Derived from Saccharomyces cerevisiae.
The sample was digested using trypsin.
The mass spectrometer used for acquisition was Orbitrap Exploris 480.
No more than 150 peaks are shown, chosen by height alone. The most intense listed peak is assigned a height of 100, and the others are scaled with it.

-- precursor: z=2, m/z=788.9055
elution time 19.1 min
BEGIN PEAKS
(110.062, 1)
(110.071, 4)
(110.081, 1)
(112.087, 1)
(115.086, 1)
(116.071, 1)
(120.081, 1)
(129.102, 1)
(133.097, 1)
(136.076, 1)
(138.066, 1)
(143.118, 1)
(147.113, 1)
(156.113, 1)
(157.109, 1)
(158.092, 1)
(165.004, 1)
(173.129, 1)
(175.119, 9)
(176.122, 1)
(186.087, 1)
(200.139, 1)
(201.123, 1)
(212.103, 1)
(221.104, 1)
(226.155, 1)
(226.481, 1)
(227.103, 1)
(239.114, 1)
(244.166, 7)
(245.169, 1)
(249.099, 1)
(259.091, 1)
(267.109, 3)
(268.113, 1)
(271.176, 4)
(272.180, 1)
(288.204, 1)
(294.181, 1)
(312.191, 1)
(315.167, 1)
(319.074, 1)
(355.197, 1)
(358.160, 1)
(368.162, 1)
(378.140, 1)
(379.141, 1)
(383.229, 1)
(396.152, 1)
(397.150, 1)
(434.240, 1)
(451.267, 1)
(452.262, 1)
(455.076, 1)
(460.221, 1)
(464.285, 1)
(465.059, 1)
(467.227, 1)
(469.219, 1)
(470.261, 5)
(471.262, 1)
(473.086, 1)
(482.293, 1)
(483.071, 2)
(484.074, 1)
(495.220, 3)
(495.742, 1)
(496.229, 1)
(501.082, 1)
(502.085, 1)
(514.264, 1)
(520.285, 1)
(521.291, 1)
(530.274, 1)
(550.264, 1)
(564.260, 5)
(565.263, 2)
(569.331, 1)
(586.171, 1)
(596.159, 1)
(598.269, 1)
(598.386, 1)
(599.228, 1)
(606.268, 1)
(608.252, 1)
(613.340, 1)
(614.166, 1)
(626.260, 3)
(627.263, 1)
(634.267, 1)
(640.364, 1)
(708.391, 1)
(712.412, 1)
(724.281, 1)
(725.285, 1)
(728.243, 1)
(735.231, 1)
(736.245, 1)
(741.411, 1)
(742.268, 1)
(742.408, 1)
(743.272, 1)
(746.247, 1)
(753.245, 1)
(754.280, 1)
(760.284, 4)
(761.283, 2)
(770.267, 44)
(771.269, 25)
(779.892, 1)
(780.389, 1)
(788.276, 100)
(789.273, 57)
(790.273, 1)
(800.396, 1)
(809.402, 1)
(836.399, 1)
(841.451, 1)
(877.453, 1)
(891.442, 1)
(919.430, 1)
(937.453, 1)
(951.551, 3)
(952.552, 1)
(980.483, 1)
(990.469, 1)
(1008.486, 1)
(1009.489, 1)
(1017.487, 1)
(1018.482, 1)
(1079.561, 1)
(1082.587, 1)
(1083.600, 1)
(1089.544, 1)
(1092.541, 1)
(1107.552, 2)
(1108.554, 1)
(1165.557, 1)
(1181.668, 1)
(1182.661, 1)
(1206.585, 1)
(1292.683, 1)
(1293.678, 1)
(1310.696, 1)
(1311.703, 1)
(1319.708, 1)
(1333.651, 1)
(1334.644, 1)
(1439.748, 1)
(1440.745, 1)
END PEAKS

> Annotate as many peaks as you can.
y2 244.166, y4 470.261, immonium H 110.071, b2 267.109, b5 626.260, b4 495.220, y9 951.551, b10 1107.552, b3 396.152, y12 1310.696, b9 1008.486, b3-H2O 378.140, y1-H2O 129.102, y10 1082.587, a2 239.114, y9 isotope 952.552, y2-H2O 226.155, y4 isotope 471.262, b2-H2O 249.099, b10 isotope 1108.554, y11 1181.668, y12 isotope 1311.703, a5 598.269, a4 467.227, b5 isotope 627.263, y5 569.331, y2 isotope 245.169, b12 1333.651, y13 1439.748, y7 741.411, b9 isotope 1009.489, y1 147.113, y13 isotope 1440.745, int. PLTA 383.229, b9-H2O 990.469, b8-H2O++ 460.221, b9-H2O++ 495.742, b7 836.399, b12 isotope 1334.644, int. PLT-H2O 294.181, int. EEV 358.160, y3-H2O 355.197, b8-H2O 919.430, b8 937.453, y7 isotope 742.408, b5-H2O 608.252, y11 isotope 1182.661, y6 640.364, precursor-H2O++ 779.892, int. PLT 312.191, precursor-H2O++ isotope 780.389, b10-H2O 1089.544, a10 1079.561, y12-H2O 1292.683, b2 isotope 268.113, a9 980.483, y12-H2O isotope 1293.678, b3-H2O isotope 379.141

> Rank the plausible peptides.
HEEVMPLTAVPEPK
Estimated confidence: 99%
Other possibilities: none found

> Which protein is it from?
Ribosome biogenesis protein ERB1 (ERB1, Q04660), residues 250 to 263.

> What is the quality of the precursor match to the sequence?
The error is -0.1 ppm relative to the theoretical m/z of 788.9056.

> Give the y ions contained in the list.
y1, y2, y4, y5, y6, y7, y9, y10, y11, y12 and y13.

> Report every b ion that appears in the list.
b2, b3, b4, b5, b7, b8, b9, b10 and b12.